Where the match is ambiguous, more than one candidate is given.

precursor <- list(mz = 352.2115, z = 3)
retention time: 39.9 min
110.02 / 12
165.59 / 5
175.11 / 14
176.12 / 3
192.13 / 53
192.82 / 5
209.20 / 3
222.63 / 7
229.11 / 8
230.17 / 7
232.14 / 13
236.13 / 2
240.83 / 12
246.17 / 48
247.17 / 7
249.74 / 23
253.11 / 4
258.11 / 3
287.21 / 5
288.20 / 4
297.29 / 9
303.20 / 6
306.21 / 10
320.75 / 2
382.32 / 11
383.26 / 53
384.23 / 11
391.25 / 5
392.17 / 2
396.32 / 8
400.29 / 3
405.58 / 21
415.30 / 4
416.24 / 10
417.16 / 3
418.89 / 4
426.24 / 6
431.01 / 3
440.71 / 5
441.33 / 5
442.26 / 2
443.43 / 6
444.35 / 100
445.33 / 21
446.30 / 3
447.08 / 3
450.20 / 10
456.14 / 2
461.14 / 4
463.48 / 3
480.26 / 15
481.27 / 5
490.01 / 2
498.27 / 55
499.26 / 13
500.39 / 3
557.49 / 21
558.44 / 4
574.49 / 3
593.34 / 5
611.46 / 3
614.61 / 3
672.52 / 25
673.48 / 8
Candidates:
- (tmt)-TLLDHAR | 0.98
Chemical formula: C43[13C]4H80N13[15N]O13 | Matched intensity: 73% | Bond coverage: 5 of 6 | Neutral mass: 1053.613 Da
Marked peaks:
m/z 110.02: imm H
m/z 175.11: y1
m/z 192.13: y3^2+
m/z 229.11: y2-NH3
m/z 240.83: y4-H2O^2+
m/z 246.17: y2
m/z 249.74: y4^2+
m/z 297.29: y5-H2O^2+
m/z 306.21: y5^2+
m/z 383.26: y3
m/z 384.23: y3 13C
m/z 405.58: b5^2+
m/z 444.35: b2
m/z 445.33: b2 13C
m/z 480.26: y4-H2O
m/z 498.27: y4
m/z 499.26: y4 13C
m/z 557.49: b3
m/z 558.44: b3 13C
m/z 611.46: y5
m/z 672.52: b4
m/z 673.48: b4 13C

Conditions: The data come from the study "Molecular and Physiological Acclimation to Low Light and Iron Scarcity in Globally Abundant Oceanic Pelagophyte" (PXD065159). Derived from Pelagomonas calceolata. The study examines how the marine pelagophyte Pelagomonas calceolata acclimates to combined iron and light limitation. Cultures grown at high or low light and iron replete, deplete, or iron-resupplied were sampled at day and night for TMT-labelled proteomics, pooled into five TMT 10-plex sets with internal reference channels and fractionated by high-pH chromatography. The sample: strain: CCMP1756; material: cells; medium: Aquil synthetic seawater; mixed conditions: iron replete, deplete and resupply at high and low light, day and night, plus pooled reference; fraction: 10. Digest: trypsin. Instrument: LTQ Orbitrap Velos, CID. The fragment scans are low resolution (about ±0.5 m/z).